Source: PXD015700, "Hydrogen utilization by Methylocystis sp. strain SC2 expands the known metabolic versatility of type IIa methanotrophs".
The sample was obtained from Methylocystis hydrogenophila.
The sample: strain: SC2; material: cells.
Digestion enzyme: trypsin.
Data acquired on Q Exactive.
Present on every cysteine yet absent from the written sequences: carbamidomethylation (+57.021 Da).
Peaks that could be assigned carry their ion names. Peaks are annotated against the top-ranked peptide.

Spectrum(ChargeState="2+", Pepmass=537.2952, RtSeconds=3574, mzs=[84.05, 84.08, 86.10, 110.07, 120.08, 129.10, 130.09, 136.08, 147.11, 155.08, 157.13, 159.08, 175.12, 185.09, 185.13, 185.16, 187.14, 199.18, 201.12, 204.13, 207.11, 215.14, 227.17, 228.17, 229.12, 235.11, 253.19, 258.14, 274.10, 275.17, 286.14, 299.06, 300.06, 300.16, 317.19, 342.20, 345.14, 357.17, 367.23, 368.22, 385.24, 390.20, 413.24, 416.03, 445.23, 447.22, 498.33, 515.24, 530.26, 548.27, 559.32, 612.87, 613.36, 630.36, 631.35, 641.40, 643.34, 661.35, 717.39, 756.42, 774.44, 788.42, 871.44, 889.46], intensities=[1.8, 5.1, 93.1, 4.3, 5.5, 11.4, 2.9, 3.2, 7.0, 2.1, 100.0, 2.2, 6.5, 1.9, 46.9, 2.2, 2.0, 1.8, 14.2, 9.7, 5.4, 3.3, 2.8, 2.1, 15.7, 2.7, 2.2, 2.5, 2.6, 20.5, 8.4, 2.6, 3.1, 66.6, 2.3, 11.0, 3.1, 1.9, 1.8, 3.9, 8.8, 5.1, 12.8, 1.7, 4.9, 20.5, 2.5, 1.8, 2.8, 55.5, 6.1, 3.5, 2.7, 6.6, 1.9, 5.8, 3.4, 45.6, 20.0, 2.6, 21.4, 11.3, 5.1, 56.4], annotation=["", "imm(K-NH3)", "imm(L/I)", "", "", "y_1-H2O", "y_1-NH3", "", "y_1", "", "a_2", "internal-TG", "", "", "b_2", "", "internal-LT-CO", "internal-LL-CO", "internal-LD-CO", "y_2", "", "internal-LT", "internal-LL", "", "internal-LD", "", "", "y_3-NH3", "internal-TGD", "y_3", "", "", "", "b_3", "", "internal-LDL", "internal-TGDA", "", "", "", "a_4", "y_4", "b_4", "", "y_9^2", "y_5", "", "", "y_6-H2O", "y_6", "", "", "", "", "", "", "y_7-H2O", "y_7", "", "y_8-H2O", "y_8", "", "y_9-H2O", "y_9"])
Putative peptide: ALDLLTGDAGK (0.99)
Mods: none | Matched intensity: 84%